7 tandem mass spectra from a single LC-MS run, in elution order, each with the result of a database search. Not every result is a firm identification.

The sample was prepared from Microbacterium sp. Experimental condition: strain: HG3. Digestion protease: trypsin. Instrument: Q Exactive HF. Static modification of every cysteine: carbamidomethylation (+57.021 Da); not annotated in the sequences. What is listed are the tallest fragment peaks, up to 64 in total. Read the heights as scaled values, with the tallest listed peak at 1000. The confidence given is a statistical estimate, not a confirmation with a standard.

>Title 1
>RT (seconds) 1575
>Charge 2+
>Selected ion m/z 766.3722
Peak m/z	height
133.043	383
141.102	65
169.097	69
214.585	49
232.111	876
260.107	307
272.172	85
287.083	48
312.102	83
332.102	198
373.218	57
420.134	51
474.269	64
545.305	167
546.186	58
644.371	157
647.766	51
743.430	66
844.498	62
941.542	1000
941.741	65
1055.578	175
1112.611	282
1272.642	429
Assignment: CVCGNPTVVATTPR, firm, 99%
Modified residues: only the fixed ones; Elemental formula: C62H106N20O21S2; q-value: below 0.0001; Neutral mass: 1530.730 Da; Stretches of unproven order: C1-V2, P13-R14
Assignments: 133.043 -> a(1), 232.111 -> a(2), 260.107 -> b(2), 272.172 -> y(2), 332.102 -> internal-CGN, 373.218 -> y(3), 420.134 -> b(3), 474.269 -> y(4), 545.305 -> y(5), 644.371 -> y(6), 743.430 -> y(7), 844.498 -> y(8), 941.542 -> y(9), 1055.578 -> y(10), 1112.611 -> y(11), 1272.642 -> y(12)

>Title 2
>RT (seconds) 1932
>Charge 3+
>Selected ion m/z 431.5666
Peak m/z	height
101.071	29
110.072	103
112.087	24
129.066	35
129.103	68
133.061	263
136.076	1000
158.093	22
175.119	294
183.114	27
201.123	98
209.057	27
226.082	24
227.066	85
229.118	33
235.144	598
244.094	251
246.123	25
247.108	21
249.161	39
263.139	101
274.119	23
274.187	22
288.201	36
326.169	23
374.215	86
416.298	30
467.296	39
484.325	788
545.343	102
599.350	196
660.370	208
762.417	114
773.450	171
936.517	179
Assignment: IDQYLDEKLR, firm, 99%
Modified residues: none; Elemental formula: C57H93N15O19; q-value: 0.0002; Neutral mass: 1291.678 Da; Stretches of unproven order: I1-D2
Assignments: 101.071 -> immonium Q, 112.087 -> immonium R-NH3, 136.076 -> immonium Y, 158.093 -> y(1)-NH3, 175.119 -> y(1), 201.123 -> a(2), 229.118 -> b(2), 244.094 -> internal-DQ, 288.201 -> y(2), 416.298 -> y(3), 545.343 -> y(4), 660.370 -> y(5), 773.450 -> y(6), 936.517 -> y(7)

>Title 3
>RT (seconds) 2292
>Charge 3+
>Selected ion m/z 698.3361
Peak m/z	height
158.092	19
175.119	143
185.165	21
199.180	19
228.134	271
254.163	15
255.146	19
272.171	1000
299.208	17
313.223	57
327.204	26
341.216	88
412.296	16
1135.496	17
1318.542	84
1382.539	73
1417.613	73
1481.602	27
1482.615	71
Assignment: GGLIVSCQAYPGEAM(+15.99)RDPR, tentative, 60%
Neutral mass: 2091.986 Da
Assignments: 158.092 -> y(1)-NH3, 175.119 -> y(1), 228.134 -> b(3), 254.163 -> y(2)-H2O, 255.146 -> y(2)-NH3, 272.171 -> y(2), 313.223 -> a(4), 341.216 -> b(4)

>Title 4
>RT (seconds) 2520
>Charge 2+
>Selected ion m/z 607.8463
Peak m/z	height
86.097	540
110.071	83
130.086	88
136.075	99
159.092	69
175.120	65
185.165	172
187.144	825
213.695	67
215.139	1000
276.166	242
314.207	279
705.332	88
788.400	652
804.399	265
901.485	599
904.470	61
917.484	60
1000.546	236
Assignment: TLVLGSNGQLGR, good, 90%
Modified residues: none; Elemental formula: C51H91N17O17; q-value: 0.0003; Neutral mass: 1213.678 Da; Stretches of unproven order: T1-L2, G5-G11
Assignments: 86.097 -> immonium L/I, 175.120 -> y(1), 187.144 -> a(2), 215.139 -> b(2), 314.207 -> b(3), 788.400 -> y(8), 901.485 -> y(9), 1000.546 -> y(10)

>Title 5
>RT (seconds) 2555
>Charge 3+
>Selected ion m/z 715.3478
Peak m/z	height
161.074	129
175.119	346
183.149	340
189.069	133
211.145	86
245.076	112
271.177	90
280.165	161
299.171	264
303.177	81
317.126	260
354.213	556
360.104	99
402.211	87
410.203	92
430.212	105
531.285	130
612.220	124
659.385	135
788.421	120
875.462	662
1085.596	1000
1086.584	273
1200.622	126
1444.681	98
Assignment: AGLGMQAADEDPISEKEVQR, firm, 99%
Modified residues: none; Elemental formula: C88H146N26O34S; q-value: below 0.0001; Neutral mass: 2143.022 Da; Stretches of unproven order: A1-G4, Q6-A8, D9-E10, P12-I13, E17-V18
Assignments: 161.074 -> internal-GM-CO, 175.119 -> y(1), 183.149 -> internal-PI-CO, 189.069 -> internal-GM, 211.145 -> internal-PI, 245.076 -> internal-DE, 271.177 -> a(4), 299.171 -> b(4), 303.177 -> y(2), 317.126 -> internal-GMQ, 360.104 -> internal-DED, 430.212 -> b(5), 531.285 -> y(4), 659.385 -> y(5), 788.421 -> y(6), 875.462 -> y(7), 1085.596 -> y(9), 1200.622 -> y(10), 1444.681 -> y(12)

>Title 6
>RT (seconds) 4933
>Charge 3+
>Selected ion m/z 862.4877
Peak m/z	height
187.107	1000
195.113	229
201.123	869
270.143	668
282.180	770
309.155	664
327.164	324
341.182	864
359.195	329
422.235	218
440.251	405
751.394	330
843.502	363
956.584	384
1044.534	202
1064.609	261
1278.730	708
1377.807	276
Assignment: VSLSAPPAEEVKVGHQILQSLNLR, good, 90%
Modified residues: none; Elemental formula: C114H193N33O35; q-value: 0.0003; Neutral mass: 2584.441 Da; Stretches of unproven order: V1-S2, L3-A5, P6-K12, G14-H15, L18-R24
Assignments: 187.107 -> b(2), 195.113 -> internal-PP, 201.123 -> internal-SL, 282.180 -> b(3)-H2O, 359.195 -> internal-SLSA, 440.251 -> b(5)-H2O, 751.394 -> b(15)++, 843.502 -> y(7), 956.584 -> y(8), 1064.609 -> y(19)++, 1278.730 -> y(11), 1377.807 -> y(12)

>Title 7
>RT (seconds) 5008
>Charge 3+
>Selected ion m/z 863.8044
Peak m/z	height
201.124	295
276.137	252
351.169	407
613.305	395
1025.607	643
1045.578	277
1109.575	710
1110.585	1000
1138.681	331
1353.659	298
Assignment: SKGITPGIATVLVGADPASQLYVGM(+15.99)K, tentative, 60%
Neutral mass: 2588.391 Da
Assignments: 201.124 -> internal-TV, 276.137 -> y(2)-H2O, 351.169 -> y(3), 613.305 -> y(5), 1025.607 -> b(11), 1045.578 -> y(10)-CH4SO, 1109.575 -> y(10), 1138.681 -> b(12)